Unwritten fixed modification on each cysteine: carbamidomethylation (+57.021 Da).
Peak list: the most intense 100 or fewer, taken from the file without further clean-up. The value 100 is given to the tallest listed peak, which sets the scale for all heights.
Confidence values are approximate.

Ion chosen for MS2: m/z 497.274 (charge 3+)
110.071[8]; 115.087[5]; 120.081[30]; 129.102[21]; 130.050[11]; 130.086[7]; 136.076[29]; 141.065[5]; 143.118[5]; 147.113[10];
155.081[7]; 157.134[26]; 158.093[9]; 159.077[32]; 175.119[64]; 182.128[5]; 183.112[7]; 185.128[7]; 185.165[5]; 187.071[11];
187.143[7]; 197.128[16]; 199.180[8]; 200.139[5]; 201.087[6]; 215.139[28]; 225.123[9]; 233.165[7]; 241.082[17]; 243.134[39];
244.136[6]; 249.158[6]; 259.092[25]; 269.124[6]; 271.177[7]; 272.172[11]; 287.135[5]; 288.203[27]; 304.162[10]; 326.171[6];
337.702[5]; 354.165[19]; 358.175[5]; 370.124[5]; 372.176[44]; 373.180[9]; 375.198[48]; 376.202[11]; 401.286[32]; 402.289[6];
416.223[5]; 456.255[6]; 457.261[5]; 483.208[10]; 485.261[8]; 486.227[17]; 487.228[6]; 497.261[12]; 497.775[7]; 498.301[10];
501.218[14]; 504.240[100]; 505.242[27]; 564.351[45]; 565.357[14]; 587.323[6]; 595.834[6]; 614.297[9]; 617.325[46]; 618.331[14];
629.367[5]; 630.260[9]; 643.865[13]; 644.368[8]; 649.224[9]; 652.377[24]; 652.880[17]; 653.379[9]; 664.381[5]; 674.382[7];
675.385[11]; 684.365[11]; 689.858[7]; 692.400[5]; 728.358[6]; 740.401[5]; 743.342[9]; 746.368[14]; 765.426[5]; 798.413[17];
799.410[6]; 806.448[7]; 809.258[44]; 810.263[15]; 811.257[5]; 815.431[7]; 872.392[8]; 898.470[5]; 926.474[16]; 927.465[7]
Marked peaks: y1 +R (175.119), y2 +L (288.203), y3 +I (401.286), y4 +Y (564.351), y5 +Q (692.400), y7 +GG (806.448), y10++ +RID (595.834), y11++ +I (652.377), b2 +DA (187.071), b4 +IR (456.255), b6 +ID (684.365), b8 +GG (798.413), b9 +Q (926.474), y1-NH3 (158.093), y2-NH3 (271.177), y5-NH3 (675.385), y10-NH3++ (587.323), y11-NH3++ (643.865), a2 (159.077), a9 (898.470), internal-IRID (498.301), imm(Y) (136.076), y3 M+1 (402.289), y4 M+1 (565.357), y11-NH3++ M+1 (644.368), y11++ M+1 (652.880), y11++ M+2 (653.379), b8 M+1 (799.410)
Interpretation: DAIRIDGGQYILR - 99%
PTMs: none | Calculated mass: 1488.8049 Da | Explained intensity: 32% | From protein: Titin (Ttn, A2ASS6) | Residues: 25476-25488 | Organism: Mus musculus
Further peaks fit a co-eluting peptide: IEELEEEIEAER/3 at m/z 496.91, with b2 (243.134), y2 (304.162), b3 (372.176), y3 (375.198), b4 (485.261), y4 (504.240), y5 (617.325), b6 (743.342), y6 (746.368), b7 (872.392)

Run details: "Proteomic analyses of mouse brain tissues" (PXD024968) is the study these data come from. The analysed material came from Mus musculus. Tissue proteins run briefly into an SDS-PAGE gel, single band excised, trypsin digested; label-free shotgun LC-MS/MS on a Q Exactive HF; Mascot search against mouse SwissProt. The proteins were cleaved with trypsin. Tandem mass spectra were obtained on Q Exactive HF by means of HCD fragmentation.